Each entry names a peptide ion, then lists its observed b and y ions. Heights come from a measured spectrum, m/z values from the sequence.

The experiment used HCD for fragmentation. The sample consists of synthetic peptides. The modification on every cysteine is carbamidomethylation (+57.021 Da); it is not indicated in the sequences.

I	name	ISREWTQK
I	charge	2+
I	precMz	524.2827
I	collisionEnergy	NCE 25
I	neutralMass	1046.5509
          MZ    Abund [%]   assignment
     147.113           69           y1
     201.123            3           b2
     275.171           21           y2
     357.224            6           b3
     376.219           18           y3
     387.201            4        b6^2+
     424.225            4        y6^2+
     451.230           15        b7^2+
     467.741           23        y7^2+
     486.267           20           b4
     562.298           17           y4
     672.346           30           b5
     691.341            4           y5
     773.394           58           b6
     847.442            3           y6
     901.453          100           b7
     934.474           10           y7
END

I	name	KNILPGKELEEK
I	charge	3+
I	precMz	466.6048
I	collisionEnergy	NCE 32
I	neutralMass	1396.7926
          MZ    Abund [%]   assignment
     147.113           27           y1
     276.155           23           y2
     356.229           10           b3
     388.213            2        y6^2+
     405.198            6           y3
     416.724            4        y7^2+
     465.251          100        y8^2+
     469.313           13           b4
     518.282           16           y4
     521.793           35        y9^2+
     566.366            4           b5
     578.335            7       y10^2+
     647.325           23           y5
     832.441           24           y7
     929.494           60           y8
    1042.578           10           y9
END

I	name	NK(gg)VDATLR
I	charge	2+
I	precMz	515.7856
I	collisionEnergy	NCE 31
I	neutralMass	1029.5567
          MZ    Abund [%]   assignment
     175.119           17           y1
     288.203            4           y2
     357.188           27           b2
     389.251           11           y3
     456.257           10           b3
     458.764           24        y7^2+
     460.288           25           y4
     575.315           61           y5
     674.383          100           y6
     916.521            7           y7
END

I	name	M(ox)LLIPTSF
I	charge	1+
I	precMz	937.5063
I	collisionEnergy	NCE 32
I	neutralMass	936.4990
          MZ    Abund [%]   assignment
     166.086            1           y1
     253.118            6           y2
     261.127           55           b2
     354.166            4           y3
     374.211          100           b3
     451.219           39           y4
     487.295            6           b4
     564.303            6           y5
END

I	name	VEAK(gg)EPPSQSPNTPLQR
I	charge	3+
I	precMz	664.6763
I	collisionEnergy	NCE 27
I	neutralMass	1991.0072
          MZ    Abund [%]   assignment
     175.119            5           y1
     229.118           30           b2
     257.161            3        y4^2+
     300.155            9           b3
     303.178            3           y2
     307.685            1        y5^2+
     384.698            2        b6^2+
     413.233           55        y7^2+
     433.224            4        b7^2+
     456.749           13        y8^2+
     476.740            3        b8^2+
     513.314           36           y4
     540.770            4        b9^2+
     542.293            8           b4
     564.294            1       y10^2+
     584.286            8       b10^2+
     612.820            8       y11^2+
     614.362           13           y5
     632.812            1       b11^2+
     661.347          100       y12^2+
     671.336           38           b5
     725.868            2       y13^2+
     728.405           17           y6
     740.357            2       b13^2+
     768.389            6           b6
     825.458           94           y7
     846.937            3       y14^2+
     865.441            2           b7
     882.455           14       y15^2+
     912.490           34           y8
     946.977            2       y16^2+
     952.473            6           b8
    1040.548            4           y9
    1080.532            7           b9
    1127.580            5          y10
    1167.564           16          b10
    1224.633            4          y11
    1321.686            7          y12
    1450.729            1          y13
END

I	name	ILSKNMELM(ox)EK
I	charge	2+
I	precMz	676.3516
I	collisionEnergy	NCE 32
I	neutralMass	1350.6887
          MZ    Abund [%]   assignment
     147.113           22           y1
     227.175           66           b2
     276.155           24           y2
     314.207           10           b3
     423.191           23           y3
     519.752           30        y8^2+
     536.275           33           y4
     556.345            8           b5
     563.268          100        y9^2+
     619.810           64       y10^2+
     665.317           19           y5
     796.358           32           y6
     910.401           85           y7
     929.512           11           b8
    1038.496           20           y8
    1125.528           84           y9
    1238.612            9          y10
END

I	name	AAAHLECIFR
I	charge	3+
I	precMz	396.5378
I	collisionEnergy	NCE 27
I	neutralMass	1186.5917
          MZ    Abund [%]   assignment
     143.081           19           b2
     175.119           16           y1
     218.139            1        y3^2+
     297.156            3        b6^2+
     298.155            2        y4^2+
     322.187           61           y2
     351.178            8           b4
     377.171            2        b7^2+
     435.271           27           y3
     464.262            6           b5
     487.747          100        y7^2+
     523.266           53        y8^2+
     558.785           72        y9^2+
     593.304           13           b6
     595.302           36           y4
     724.345           52           y5
     753.335            9           b7
     837.429           85           y6
     974.488            4           y7
END

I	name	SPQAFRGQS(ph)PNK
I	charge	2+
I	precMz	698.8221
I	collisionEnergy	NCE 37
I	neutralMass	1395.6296
          MZ    Abund [%]   assignment
     147.113           53           y1
     185.092           54           b2
     261.156           39           y2
     313.151           31           b3
     358.208          100           y3
     384.188           45           b4
     531.256           12           b5
     687.357           33           b6
     872.437           52           b8
END

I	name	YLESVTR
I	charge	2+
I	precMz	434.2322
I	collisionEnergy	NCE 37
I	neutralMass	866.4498
          MZ    Abund [%]   assignment
     175.119           34           y1
     276.167           12           y2
     277.155            8           b2
     375.235            7           y3
     462.267           52           y4
     591.310          100           y5
     704.394           36           y6
END

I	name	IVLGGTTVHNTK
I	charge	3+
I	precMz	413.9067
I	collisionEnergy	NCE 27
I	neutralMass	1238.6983
          MZ    Abund [%]   assignment
     147.113            6           y1
     213.160           52           b2
     248.160            5           y2
     250.135            1        y4^2+
     326.244            1           b3
     350.193            5        y6^2+
     362.203           16           y3
     400.717            8        y7^2+
     429.227           23        y8^2+
     457.738           75        y9^2+
     499.262           33           y4
     514.280          100       y10^2+
     563.814            9       y11^2+
     598.331           16           y5
     699.378           20           y6
     800.426            6           y7
     857.448           13           y8
     914.469           42           y9
    1027.553            1          y10
END

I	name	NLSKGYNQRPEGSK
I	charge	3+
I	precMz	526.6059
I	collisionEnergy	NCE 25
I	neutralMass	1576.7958
          MZ    Abund [%]   assignment
     147.113            3           y1
     228.134           16           b2
     291.166            5           y3
     315.166            2           b3
     517.262            2           y5
     531.278            1        b9^2+
     539.767            3        y9^2+
     568.278           30       y10^2+
     632.326           18       y11^2+
     644.326            7       b11^2+
     672.836            1       b12^2+
     675.842          100       y12^2+
     716.352            8       b13^2+
     732.384            4       y13^2+
END

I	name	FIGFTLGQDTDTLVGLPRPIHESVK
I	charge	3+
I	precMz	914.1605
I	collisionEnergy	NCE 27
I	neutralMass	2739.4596
          MZ    Abund [%]   assignment
     261.160           17           b2
     318.181           17           b3
     333.213            4           y3
     465.250            4           b4
     566.297            7           b5
     616.859            4       y11^2+
     679.381            4           b6
     722.935            4       y13^2+
     773.459            7       y14^2+
     881.497           11       y16^2+
     939.010           24       y17^2+
    1003.039           20       y18^2+
    1031.550          100       y19^2+
    1088.092           35       y20^2+
    1138.616           46       y21^2+
    1140.113            4       b21^2+
    1212.150            4       y22^2+
    1240.661           39       y23^2+
END

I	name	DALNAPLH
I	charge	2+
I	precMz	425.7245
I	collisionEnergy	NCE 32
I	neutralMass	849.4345
          MZ    Abund [%]   assignment
     156.077          100           y1
     187.071           41           b2
     269.161           14           y2
     300.155            6           b3
     332.692            2        y6^2+
     366.214           88           y3
     437.251           39           y4
     551.294           41           y5
     664.378           16           y6
END

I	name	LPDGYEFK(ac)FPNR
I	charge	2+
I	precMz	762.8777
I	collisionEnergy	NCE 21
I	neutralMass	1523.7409
          MZ    Abund [%]   assignment
     211.144            5           b2
     326.171            8           b3
     383.193            4           b4
     386.215           26           y3
     533.283           24           y4
     546.256            9           b5
     657.809            3       y10^2+
     675.298           10           b6
     703.389           14           y5
     706.336          100       y11^2+
     822.367            6           b7
     850.457           21           y6
     979.500           23           y7
     992.472           14           b8
    1139.541           16           b9
    1142.563            7           y8
    1199.584           13           y9
    1314.611           18          y10
    1350.636            2          b11
    1411.664            1          y11
END